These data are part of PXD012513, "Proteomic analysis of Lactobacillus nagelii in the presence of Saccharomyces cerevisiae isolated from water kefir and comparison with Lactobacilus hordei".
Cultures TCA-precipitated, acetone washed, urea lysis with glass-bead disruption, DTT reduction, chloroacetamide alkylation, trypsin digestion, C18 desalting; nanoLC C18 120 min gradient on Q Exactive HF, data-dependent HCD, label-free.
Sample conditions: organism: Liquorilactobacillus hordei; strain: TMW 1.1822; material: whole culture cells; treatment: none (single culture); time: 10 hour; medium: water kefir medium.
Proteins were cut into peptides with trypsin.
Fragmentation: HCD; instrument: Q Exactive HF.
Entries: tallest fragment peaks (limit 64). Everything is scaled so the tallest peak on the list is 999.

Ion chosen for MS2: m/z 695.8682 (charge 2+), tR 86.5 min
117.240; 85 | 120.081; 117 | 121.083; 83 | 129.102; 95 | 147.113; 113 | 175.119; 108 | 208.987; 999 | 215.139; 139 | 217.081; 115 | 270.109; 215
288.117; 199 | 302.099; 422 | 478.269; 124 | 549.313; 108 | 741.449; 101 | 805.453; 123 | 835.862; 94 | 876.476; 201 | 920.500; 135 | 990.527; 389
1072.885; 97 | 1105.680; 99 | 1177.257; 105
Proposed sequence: ASEINADVILM[Oxidation]AK
Confidence: 0.99
PTMs: oxidation on M11
Theoretical neutral mass: 1389.7174 Da
Bond coverage: 6 of 12
Residues whose order the peaks leave open: A1-E3, D7-I9, L10-A12
Interpreted peaks: 129.102 = y1-H2O; 147.113 = y1; 270.109 = b3-H2O; 288.117 = b3; 478.269 = y4; 741.449 = y7-CH4SO; 805.453 = y7; 876.476 = y8; 990.527 = y9